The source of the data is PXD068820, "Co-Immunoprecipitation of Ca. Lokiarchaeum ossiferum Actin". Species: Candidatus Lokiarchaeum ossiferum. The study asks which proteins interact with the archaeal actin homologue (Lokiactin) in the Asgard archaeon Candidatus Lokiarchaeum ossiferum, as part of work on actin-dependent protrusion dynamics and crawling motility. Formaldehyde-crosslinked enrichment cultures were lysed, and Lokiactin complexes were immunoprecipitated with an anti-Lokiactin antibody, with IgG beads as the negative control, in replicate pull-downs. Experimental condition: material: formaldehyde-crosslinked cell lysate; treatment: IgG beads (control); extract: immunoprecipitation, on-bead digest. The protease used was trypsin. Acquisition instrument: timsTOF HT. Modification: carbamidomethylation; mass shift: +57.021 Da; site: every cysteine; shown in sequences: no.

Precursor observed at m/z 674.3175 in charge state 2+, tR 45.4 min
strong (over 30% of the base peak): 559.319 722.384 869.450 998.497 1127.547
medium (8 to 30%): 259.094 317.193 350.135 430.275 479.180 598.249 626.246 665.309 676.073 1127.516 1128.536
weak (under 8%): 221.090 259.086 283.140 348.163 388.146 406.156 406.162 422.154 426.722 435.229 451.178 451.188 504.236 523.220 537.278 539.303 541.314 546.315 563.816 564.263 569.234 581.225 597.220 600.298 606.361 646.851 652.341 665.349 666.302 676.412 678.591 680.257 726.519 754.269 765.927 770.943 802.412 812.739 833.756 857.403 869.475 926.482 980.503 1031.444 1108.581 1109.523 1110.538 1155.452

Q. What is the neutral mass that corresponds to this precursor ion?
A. 1346.620 Da, obtained as 2 × (m/z − 1.00728).

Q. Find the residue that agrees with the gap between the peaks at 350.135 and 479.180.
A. Difference 129.045, in line with glutamate (E) (residue mass 129.043).

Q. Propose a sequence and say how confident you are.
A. GYEEFYEIAAR
Estimated confidence: 99%

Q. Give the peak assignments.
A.
b2 221.090
int. EE 259.094
y3 317.193
b3 350.135
int. EEF 406.162
int. YEE 422.154
y7-NH3²⁺ 426.722
y4 430.275
y7²⁺ 435.229
b4 479.180
y5-H2O 541.314
y5 559.319
a5 598.249
b5 626.246
prec-H2O²⁺ 665.309
y6 722.384
y7 869.450
y8 998.497
b8 1031.444
y9-H2O 1109.523
y9 1127.547

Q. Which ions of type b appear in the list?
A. b2, b3, b4, b5 and b8.

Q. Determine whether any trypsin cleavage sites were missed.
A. No missed sites.

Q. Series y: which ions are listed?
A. y3, y4, y5, y6, y7, y8 and y9.

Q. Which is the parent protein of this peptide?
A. CoB--CoM heterodisulfide reductase iron-sulfur subunit A (NEF87_002030, A0ABY6HQG4), residues 439 to 449.